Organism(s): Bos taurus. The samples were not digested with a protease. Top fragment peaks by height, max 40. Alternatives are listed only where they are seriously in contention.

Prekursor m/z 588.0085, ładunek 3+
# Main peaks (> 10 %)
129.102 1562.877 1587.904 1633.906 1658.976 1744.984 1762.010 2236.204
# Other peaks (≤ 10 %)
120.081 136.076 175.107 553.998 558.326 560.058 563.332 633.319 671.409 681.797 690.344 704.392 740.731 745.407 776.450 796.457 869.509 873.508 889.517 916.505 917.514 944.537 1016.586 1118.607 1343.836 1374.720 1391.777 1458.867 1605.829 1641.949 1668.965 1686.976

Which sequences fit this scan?
KAAVTSLFAKVKVDEVG - firm

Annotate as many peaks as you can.
175.107 y2 +VG, 745.407 y7, 873.508 y8 +K, 944.537 y9 +A, 1562.877 y15, 1633.906 y16 +A, 558.326 b6, 671.409 b7 +L, 889.517 b9 +FA, 1343.836 b13, 1458.867 b14 +D, 1587.904 b15 +E, 1686.976 b16 +V, 1668.965 b16-H2O, 1658.976 a16, 1762.010 precursor, 120.081 F immonium